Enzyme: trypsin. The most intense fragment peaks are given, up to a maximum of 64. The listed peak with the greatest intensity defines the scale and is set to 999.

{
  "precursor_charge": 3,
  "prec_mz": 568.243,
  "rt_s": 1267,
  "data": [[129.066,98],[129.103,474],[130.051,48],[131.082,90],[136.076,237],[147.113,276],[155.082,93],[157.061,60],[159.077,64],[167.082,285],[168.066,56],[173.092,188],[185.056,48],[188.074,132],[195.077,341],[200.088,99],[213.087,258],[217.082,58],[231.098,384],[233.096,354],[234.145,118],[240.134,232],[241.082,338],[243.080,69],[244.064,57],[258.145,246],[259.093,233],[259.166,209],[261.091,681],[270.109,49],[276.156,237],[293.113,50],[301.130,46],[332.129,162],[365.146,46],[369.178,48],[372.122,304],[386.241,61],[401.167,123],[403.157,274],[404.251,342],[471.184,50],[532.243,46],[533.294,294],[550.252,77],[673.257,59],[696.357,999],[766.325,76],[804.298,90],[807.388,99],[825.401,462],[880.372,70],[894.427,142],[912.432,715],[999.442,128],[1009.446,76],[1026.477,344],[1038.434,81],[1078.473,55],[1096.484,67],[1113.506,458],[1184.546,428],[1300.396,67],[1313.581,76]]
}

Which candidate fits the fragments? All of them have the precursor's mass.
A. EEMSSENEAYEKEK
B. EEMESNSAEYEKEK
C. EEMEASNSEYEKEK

C; EEMEASNSEYEKEK. b and y ions that find a matching peak: 7 for A, 9 for B and 12 for C.

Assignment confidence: almost certain, 99%
Labelled peaks:
129.103 y1-H2O
131.082 int(AS-CO)
136.076 imm(Y)
147.113 y1
159.077 int(AS)
217.082 int(SE)
231.098 a2
233.096 int(EM-CO)
241.082 b2-H2O
243.080 int(EM-H2O)
258.145 y2-H2O
259.093 b2
261.091 int(EM)
276.156 y2
293.113 int(EY)
332.129 int(MEA)
372.122 b3-H2O
386.241 y3-H2O
404.251 y3
533.294 y4
550.252 int(EYEK)
696.357 y5
807.388 y6-H2O
825.401 y6
894.427 y7-H2O
912.432 y7
1009.446 y8-NH3
1026.477 y8
1096.484 y9-NH3
1113.506 y9
1184.546 y10
1313.581 y11